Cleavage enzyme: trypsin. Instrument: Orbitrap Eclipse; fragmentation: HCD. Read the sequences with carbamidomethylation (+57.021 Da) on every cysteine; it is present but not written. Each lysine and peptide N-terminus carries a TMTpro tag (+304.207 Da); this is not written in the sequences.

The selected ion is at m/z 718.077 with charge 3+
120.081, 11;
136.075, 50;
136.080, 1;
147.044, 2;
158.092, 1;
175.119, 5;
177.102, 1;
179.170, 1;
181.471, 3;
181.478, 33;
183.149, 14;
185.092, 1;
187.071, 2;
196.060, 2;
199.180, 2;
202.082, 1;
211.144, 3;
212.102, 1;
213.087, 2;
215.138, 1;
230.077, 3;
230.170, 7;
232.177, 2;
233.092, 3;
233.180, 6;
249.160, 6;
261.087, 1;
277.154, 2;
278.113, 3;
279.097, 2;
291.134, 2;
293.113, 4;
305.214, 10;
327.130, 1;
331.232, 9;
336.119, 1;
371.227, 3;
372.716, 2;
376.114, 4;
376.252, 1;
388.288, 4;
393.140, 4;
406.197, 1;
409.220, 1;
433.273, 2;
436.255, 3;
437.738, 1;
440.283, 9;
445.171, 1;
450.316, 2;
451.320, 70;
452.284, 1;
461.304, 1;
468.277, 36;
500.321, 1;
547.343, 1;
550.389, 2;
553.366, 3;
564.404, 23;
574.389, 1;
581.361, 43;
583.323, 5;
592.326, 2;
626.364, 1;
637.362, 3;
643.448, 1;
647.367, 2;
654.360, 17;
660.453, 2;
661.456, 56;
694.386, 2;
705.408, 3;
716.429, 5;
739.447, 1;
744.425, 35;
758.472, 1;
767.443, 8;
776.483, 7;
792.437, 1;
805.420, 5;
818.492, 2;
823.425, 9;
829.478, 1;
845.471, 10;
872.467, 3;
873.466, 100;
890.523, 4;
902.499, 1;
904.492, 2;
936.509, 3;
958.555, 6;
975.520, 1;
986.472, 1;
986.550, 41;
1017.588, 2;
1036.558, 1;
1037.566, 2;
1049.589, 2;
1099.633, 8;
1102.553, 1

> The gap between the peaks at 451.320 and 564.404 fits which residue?
That is a gap of 113.084, so it matches leucine or isoleucine (L/I) (residue mass 113.084).

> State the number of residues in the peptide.
Residue count: 12.

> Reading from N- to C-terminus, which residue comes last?
It is lysine (K).

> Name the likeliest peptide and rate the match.
YLYELLYNDPIK - confident

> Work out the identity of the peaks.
[(873.466, "b_4"), (451.320, "y_1"), (661.456, "y_3"), (136.075, "Y immonium"), (581.361, "b_2"), (986.550, "b_5"), (468.277, "b_1"), (744.425, "b_3"), (564.404, "y_2"), (183.149, "internal PI-CO"), (305.214, "cleaved tag"), (845.471, "a_4"), (331.232, "y_3^2+"), (440.283, "a_1"), (1099.633, "b_6"), (776.483, "y_4"), (958.555, "a_5"), (249.160, "internal LY-CO"), (716.429, "a_3"), (293.113, "internal YE"), (393.140, "internal YND"), (890.523, "y_5"), (278.113, "internal YN"), (553.366, "a_2"), (230.077, "internal ND"), (211.144, "internal PI"), (213.087, "internal DP"), (277.154, "internal LY"), (1037.566, "y_6-NH3 isotope"), (327.130, "internal NDP"), (406.197, "internal LYE"), (758.472, "y_4-H2O"), (185.092, "internal DP-CO"), (202.082, "internal ND-CO"), (1036.558, "y_6-NH3"), (643.448, "y_3-H2O")]

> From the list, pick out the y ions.
y1, y2, y3, y4 and y5.

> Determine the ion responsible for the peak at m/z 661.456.
m/z 661.456 corresponds to y_3, i.e. the last 3 residues (PIK), charge 1+.

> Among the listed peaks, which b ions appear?
b1, b2, b3, b4, b5 and b6.

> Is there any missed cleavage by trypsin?
Count: 0.